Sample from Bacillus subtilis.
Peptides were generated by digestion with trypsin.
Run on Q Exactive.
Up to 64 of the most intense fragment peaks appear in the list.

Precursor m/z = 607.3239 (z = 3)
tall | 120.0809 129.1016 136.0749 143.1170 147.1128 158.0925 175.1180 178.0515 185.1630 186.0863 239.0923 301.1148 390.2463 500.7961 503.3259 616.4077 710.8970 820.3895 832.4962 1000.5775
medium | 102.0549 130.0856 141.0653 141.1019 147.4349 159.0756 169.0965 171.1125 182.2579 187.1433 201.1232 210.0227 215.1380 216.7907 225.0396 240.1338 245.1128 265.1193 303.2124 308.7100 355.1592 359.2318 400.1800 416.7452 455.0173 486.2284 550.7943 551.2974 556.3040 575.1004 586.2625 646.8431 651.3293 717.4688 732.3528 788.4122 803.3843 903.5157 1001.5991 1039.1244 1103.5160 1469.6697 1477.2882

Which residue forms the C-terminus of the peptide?
Arginine (R).

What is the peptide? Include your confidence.
#1 NADVKYEPAN(deam)TLLSKR | 0.99

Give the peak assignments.
mz,ion
175.1180,y1
303.2124,y2
390.2463,y3
503.3259,y4
616.4077,y5
308.7100,y5^2
717.4688,y6
359.2318,y6^2
832.4962,y7
416.7452,y7^2
903.5157,y8
1000.5775,y9
500.7961,y9^2
646.8431,y11^2
710.8970,y12^2
186.0863,b2
301.1148,b3
400.1800,b4
820.3895,b7
1103.5160,b10
556.3040,y10-H2O^2
486.2284,b9-NH3^2
158.0925,a2
141.1019,int(PA-CO)
169.0965,int(PA)
187.1433,int(TL-CO)
201.1232,int(LS)
215.1380,int(TL)
102.0549,immonium E
136.0749,immonium Y

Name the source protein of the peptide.
Cell wall-associated protease (wprA, P54423), residues 436 to 451.

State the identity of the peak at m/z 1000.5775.
What appears at m/z 1000.5775 is y9, namely the last 9 residues (PANTLLSKR), charge 1+.

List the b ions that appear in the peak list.
b2, b3, b4, b7 and b10.